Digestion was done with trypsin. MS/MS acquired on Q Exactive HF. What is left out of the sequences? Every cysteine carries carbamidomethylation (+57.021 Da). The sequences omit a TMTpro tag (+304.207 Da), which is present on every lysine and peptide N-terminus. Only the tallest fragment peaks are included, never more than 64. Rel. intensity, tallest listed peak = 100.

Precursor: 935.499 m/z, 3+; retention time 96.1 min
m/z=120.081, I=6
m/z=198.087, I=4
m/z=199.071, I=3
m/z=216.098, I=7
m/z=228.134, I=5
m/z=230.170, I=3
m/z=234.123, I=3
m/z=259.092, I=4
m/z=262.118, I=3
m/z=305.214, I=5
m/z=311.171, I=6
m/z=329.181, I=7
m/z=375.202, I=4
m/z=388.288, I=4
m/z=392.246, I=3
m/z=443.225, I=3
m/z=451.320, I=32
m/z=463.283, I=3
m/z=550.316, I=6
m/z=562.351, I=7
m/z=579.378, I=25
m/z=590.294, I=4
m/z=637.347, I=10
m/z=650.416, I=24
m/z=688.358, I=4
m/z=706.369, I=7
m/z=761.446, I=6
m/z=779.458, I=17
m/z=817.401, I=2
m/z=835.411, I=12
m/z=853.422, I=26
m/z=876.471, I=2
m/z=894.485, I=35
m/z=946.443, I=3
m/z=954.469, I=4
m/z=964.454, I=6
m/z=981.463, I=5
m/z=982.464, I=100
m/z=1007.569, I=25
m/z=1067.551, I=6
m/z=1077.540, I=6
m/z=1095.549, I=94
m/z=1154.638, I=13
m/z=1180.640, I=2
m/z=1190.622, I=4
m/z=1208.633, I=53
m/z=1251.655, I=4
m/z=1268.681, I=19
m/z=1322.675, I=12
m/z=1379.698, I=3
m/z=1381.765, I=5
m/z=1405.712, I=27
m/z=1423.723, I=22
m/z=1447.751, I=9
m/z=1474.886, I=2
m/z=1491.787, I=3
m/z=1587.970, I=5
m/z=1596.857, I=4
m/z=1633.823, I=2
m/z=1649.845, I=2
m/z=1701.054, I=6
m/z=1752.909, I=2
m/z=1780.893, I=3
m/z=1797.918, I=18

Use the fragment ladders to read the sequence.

Precursor m/z = 935.499, charge = 3+, neutral mass = 2803.475 Da.

y series, read from the C-terminus, starting from water plus a proton (19.018):
y1 451.320: +432.302 = K(+304.21)
y2 579.378: +128.058 = Q
y3 650.416: +71.038 = A
y4 779.458: +129.042 = E
y5 894.485: +115.027 = D
y6 1007.569: +113.084 = L/I
y7 1154.638: +147.069 = F
y8 1268.681: +114.043 = N
y9 1381.765: +113.084 = L/I
y11 1596.857: +215.092 = a gap that could be N + T, or Q + S
The whole peptide (MH+) lies 1207.63 above the last y ion, matching residues left unassigned

For the b series, read from the N-terminus and start from a proton (1.007):
b1 392.246: +391.239 = S with the terminal +304.21
b2 463.283: +71.037 = A
b3 550.316: +87.033 = S
b4 637.347: +87.031 = S
b6 853.422: +216.075 = a gap that could be D + T, or E + S
b7 982.464: +129.042 = E
b8 1095.549: +113.085 = L/I
b9 1208.633: +113.084 = L/I
b10 1322.675: +114.042 = N
b11 1423.723: +101.048 = T
b ion 1797.918: +374.195 = residues left unassigned

Result: SASS[gap 216.075]ELLNTLNFLDEAQK, incomplete where a mass is shown. L stands for leucine or isoleucine, which have the same mass.

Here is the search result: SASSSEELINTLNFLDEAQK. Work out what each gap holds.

SE accounts for the 216.075 gap (calc. 216.075).
Its calculated mass is 2803.474 Da, and the precursor gives 2803.475.

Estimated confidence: 0.99
Annotation:
- 120.08: imm F
- 198.09: int(NT-18)
- 216.10: int(NT)
- 228.13: int(IN)
- 234.12: int(NF-28)
- 259.09: int(EE)
- 262.12: int(NF)
- 305.21: tag ion
- 311.17: int(INT-18)
- 329.18: int(INT)
- 375.20: int(LNF)
- 392.25: b1
- 443.23: int(NTLN)
- 451.32: y1
- 463.28: b2
- 550.32: b3
- 562.35: y2-17
- 579.38: y2
- 637.35: b4
- 650.42: y3
- 706.37: b5-18
- 761.45: y4-18
- 779.46: y4
- 835.41: b6-18
- 853.42: b6
- 876.47: y5-18
- 894.49: y5
- 954.47: a7
- 964.45: b7-18
- 982.46: b7
- 1007.57: y6
- 1067.55: a8
- 1077.54: b8-18
- 1095.55: b8
- 1154.64: y7
- 1180.64: a9
- 1190.62: b9-18
- 1208.63: b9
- 1251.66: y8-17
- 1268.68: y8
- 1322.68: b10
- 1381.77: y9
- 1405.71: b11-18
- 1423.72: b11
- 1596.86: y11
- 1633.82: b13-17
- 1780.89: b14-17
- 1797.92: b14